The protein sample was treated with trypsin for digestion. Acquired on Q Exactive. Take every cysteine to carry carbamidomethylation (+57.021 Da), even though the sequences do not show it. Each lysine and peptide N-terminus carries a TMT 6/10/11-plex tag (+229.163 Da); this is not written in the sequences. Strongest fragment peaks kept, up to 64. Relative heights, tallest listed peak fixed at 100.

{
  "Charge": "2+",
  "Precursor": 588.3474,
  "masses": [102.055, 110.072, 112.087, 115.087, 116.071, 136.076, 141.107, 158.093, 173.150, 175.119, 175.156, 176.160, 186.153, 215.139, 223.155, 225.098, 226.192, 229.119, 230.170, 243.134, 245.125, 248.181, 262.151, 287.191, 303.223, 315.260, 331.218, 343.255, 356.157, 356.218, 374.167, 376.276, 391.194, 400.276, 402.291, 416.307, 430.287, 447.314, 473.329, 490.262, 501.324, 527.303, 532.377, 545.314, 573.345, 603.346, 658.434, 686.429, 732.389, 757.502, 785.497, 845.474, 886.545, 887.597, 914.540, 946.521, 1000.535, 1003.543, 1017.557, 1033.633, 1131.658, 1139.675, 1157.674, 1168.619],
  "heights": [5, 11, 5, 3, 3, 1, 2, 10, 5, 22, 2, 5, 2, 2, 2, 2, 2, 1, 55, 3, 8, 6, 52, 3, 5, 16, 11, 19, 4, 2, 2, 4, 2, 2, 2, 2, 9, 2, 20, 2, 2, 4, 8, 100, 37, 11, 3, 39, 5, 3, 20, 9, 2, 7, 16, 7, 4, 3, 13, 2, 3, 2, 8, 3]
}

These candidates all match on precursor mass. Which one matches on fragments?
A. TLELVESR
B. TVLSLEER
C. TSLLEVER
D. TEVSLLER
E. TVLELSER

A: TLELVESR.

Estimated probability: 99%
Labelled peaks: 175.119 [y1] | 262.151 [y2] | 391.194 [y3] | 490.262 [y4] | 603.346 [y5] | 732.389 [y6] | 845.474 [y7] | 331.218 [b1] | 573.345 [b3] | 686.429 [b4] | 785.497 [b5] | 914.540 [b6] | 158.093 [y1-NH3] | 245.125 [y2-NH3] | 374.167 [y3-NH3] | 303.223 [a1] | 416.307 [a2] | 658.434 [a4] | 757.502 [a5] | 886.545 [a6] | 215.139 [internal-LE-CO] | 229.119 [internal-VE] | 243.134 [internal-LE] | 356.218 [internal-LEL] | 102.055 [Imm-E] | 112.087 [Imm-R-NH3] | 230.170 [intact tag]